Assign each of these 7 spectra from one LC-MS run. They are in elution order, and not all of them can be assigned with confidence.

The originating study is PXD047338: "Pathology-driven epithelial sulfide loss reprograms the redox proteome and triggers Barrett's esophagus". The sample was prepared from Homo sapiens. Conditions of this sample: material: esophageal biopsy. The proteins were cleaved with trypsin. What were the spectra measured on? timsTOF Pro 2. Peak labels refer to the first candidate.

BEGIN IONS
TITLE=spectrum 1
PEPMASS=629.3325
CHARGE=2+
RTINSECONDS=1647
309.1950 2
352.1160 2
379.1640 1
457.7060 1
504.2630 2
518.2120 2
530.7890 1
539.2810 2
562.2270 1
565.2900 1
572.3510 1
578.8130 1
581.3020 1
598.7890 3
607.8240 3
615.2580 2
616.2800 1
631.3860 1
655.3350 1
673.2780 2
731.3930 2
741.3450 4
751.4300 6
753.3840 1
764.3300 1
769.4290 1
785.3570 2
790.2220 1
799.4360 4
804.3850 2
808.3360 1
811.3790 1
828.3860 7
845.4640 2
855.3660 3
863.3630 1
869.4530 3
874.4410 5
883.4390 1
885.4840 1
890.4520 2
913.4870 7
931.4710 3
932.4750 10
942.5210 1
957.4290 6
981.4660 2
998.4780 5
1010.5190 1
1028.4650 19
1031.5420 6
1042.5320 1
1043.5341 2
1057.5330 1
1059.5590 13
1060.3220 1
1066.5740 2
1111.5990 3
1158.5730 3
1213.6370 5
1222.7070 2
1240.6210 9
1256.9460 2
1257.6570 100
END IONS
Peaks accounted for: 504.2630 y4; 874.4410 y8; 931.4710 y9 +G; 1059.5590 y10 +K; 578.8130 y11 2+ +P; 655.3350 b7; 883.4390 b9 +VE; 998.4780 b10 +D; 1042.5320 y10-NH3; 309.1950 b3-H2O; 981.4660 b10-NH3; 1257.6570 precursor
Call: TPKGPSSVEDIK 90%
Modifications: none; Elemental formula: C54H92N14O20; Theoretical neutral mass: 1256.6612 Da; Error: -8.6 ppm; Bonds covered: 8 of 11; Neutral mass: 1256.650 Da

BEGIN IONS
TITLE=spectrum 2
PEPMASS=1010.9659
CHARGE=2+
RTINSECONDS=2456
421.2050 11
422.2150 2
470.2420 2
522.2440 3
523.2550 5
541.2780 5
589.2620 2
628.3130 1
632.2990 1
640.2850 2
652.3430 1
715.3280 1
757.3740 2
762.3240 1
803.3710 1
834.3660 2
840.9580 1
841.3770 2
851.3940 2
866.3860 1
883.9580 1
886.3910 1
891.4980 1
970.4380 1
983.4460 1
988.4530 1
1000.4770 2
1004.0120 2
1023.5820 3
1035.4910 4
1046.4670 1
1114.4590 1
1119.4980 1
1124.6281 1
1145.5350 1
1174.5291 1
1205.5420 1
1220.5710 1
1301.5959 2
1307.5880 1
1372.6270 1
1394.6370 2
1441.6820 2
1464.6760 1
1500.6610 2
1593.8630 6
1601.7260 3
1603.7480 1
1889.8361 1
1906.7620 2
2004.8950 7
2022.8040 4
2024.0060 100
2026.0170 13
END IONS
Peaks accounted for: 421.2050 y4; 470.2420 b5; 541.2780 b6 +A; 628.3130 b7 +S; 715.3280 b8 +S; 632.2990 y6-H2O; 1145.5350 y11-NH3; 523.2550 b6-H2O; 841.3770 b10-H2O; 970.4380 b11-NH3
Call: AAQQAASSSGQGQQAQTPTGF 90%
Modifications: none; Elemental formula: C82H129N27O33; Theoretical neutral mass: 2019.9246 Da; Error: -3.6 ppm; Bonds covered: 5 of 20; Neutral mass: 2019.917 Da

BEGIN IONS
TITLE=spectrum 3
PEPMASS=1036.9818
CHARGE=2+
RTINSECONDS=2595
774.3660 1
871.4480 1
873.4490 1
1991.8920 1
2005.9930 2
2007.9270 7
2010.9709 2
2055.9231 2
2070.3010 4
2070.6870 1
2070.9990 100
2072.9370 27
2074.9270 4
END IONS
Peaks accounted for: 2072.9370 precursor
Call: M[+15.9949]QEVVANLQYDDGSGM[+15.9949]KR 60%
Neutral mass: 2071.949 Da

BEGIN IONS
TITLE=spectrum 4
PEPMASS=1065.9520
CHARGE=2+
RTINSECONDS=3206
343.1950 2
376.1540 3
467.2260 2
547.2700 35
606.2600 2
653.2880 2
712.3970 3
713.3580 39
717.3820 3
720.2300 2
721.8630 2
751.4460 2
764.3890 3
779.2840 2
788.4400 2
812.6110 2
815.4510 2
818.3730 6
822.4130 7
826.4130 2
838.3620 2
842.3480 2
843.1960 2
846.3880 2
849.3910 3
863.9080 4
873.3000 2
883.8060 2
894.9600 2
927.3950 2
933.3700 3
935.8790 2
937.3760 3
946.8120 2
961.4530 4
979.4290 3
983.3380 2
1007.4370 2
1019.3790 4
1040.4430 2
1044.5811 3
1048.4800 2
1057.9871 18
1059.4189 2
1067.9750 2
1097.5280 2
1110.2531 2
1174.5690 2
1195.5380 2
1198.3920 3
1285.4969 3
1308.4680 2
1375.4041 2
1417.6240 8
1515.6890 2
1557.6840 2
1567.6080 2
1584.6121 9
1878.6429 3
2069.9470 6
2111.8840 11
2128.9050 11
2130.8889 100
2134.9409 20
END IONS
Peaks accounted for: 547.2700 y5; 717.3820 y7 +AV; 961.4530 y9 +DE; 1048.4800 y10 +S; 1195.5380 y11 +F; 376.1540 b3 +M[+15.9949]DI; 1285.4969 b11; 1584.6121 b14 +EAV; 1567.6080 b14-NH3
Call: M[+15.9949]DIETNDTFSDEAVPESSK 90%
Modifications: oxidation on M1; Elemental formula: C87H135N21O39S; Theoretical neutral mass: 2129.8947 Da; Error: -2.5 ppm; Bonds covered: 7 of 18; Neutral mass: 2129.889 Da

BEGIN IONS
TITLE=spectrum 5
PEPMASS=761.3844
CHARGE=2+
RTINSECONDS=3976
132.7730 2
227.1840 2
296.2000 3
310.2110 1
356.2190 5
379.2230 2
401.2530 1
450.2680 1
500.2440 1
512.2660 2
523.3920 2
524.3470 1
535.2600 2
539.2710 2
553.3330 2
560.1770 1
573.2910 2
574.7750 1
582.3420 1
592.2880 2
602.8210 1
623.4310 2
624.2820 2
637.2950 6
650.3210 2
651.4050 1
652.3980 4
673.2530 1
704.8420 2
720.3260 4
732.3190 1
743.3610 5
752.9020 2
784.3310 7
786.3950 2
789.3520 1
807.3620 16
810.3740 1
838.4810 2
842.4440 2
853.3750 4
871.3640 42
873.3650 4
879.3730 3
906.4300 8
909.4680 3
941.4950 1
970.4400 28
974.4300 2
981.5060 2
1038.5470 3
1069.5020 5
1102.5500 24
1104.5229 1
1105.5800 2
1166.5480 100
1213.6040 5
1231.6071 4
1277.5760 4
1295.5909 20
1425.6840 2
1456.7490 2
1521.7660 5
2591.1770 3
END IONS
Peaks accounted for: 637.2950 y5; 784.3310 y6 +M[+15.9949]; 871.3640 y7 +S; 970.4400 y8 +V; 1069.5020 y9 +V; 535.2600 y9 2+; 1166.5480 y10 +P; 1295.5909 y11 +E; 704.8420 y12 2+ +L; 356.2190 b3 +LLE; 651.4050 b6 +PVV; 807.3620 y7-CH4SO; 906.4300 y8-CH4SO; 1102.5500 y10-CH4SO; 574.7750 y10-H2O 2+; 1277.5760 y11-H2O; 1521.7660 precursor
Call: LLEPVVSM[+15.9949]SDM[+15.9949]LR 99%
Modifications: oxidation on M8 and oxidation on M11; Elemental formula: C64H112N16O22S2; Theoretical neutral mass: 1520.7579 Da; Error: -2.4 ppm; Bonds covered: 8 of 12; Neutral mass: 1520.754 Da

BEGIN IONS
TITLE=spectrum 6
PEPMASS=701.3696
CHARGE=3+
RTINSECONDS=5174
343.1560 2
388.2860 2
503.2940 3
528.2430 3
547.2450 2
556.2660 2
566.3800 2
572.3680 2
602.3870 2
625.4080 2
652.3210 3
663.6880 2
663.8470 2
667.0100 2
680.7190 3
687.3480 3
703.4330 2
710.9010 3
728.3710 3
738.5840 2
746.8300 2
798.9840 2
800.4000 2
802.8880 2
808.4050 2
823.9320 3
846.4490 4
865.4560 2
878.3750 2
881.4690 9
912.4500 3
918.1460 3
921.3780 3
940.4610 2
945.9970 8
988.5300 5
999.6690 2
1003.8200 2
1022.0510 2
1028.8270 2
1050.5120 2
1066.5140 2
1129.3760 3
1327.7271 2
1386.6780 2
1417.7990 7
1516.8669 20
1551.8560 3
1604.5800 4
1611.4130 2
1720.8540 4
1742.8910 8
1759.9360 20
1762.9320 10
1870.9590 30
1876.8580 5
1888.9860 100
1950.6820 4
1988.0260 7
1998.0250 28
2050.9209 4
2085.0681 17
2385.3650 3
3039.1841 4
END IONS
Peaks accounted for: 388.2860 y3 +LKK; 988.5300 y8; 1417.7990 y12; 1516.8669 y13 +V; 1759.9360 y15 +NE; 1888.9860 y16 +E; 1988.0260 y17 +V; 343.1560 b3 +NVE; 800.4000 b14 2+; 1742.8910 y15-NH3; 1870.9590 y16-H2O
Call: NVENEVSTLKDQLEDLKK 90%
Modifications: none; Elemental formula: C89H152N24O34; Theoretical neutral mass: 2101.0903 Da; Error: -1.6 ppm; Bonds covered: 8 of 17; Neutral mass: 2101.087 Da

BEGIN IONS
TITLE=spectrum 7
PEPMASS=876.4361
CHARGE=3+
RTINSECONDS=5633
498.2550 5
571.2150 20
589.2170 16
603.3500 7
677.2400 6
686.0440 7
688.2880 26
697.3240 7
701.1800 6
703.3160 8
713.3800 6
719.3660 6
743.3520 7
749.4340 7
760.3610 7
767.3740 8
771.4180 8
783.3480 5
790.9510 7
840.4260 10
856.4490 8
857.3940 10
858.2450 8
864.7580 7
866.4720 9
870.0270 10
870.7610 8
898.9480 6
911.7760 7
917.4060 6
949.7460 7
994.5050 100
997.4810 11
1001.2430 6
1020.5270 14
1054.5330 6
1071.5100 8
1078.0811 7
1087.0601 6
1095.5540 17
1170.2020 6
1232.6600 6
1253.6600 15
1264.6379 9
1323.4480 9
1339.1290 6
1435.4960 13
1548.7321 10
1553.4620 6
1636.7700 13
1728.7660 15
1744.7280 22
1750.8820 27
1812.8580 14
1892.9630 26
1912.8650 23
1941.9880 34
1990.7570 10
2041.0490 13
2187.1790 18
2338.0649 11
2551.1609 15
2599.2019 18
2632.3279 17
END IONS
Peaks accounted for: 840.4260 y6; 994.5050 y8 +PG; 1095.5540 y9 +T; 856.4490 y14 2+; 1020.5270 y17 2+ +VQT; 571.2150 b6-NH3; 870.7610 precursor-NH3 3+
Call: [-17.0265]-QGNGTFVQTDKPLYTPGQQVYFR 60%
Neutral mass: 2626.286 Da